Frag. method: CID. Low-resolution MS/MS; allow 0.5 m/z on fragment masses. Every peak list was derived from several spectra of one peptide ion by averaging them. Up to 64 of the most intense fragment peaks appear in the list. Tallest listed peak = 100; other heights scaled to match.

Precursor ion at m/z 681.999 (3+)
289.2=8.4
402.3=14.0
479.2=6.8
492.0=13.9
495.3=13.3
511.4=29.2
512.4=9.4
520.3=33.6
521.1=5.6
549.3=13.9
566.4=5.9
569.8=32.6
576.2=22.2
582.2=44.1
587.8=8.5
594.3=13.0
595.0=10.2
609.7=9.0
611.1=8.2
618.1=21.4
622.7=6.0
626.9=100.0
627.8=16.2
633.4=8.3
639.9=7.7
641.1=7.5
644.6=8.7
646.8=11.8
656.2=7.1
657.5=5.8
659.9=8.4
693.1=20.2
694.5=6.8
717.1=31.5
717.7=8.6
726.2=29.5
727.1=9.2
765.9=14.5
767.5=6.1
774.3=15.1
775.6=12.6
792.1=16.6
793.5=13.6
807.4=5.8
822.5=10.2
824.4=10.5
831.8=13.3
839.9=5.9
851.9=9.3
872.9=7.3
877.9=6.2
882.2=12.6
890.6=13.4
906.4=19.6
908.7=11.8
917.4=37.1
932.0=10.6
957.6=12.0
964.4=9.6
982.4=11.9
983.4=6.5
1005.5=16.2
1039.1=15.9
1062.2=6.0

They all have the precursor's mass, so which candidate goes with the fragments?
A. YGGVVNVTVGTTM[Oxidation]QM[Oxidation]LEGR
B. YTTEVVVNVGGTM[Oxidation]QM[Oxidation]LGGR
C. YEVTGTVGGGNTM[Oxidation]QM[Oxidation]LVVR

Chosen: B (YTTEVVVNVGGTM[Oxidation]QM[Oxidation]LGGR). Count of matched b and y ions: 2 for A, 21 for B and 3 for C.

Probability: 0.99
Peak identities:
626.9: y12 2+
520.3: y10 2+
569.8: y11 2+
717.1: y14-H2O 2+
726.2: y14 2+
576.2: b5-H2O
906.4: b8
1005.5: b9
774.3: b7-H2O
402.3: y4
549.3: y5
492.0: y9 2+
890.6: y17 2+
495.3: b4
594.3: b5
775.6: y15 2+
982.4: y9
824.4: y7
289.2: y3
611.1: b12 2+
983.4: y9 M+1
839.9: y16 2+
807.4: y7-NH3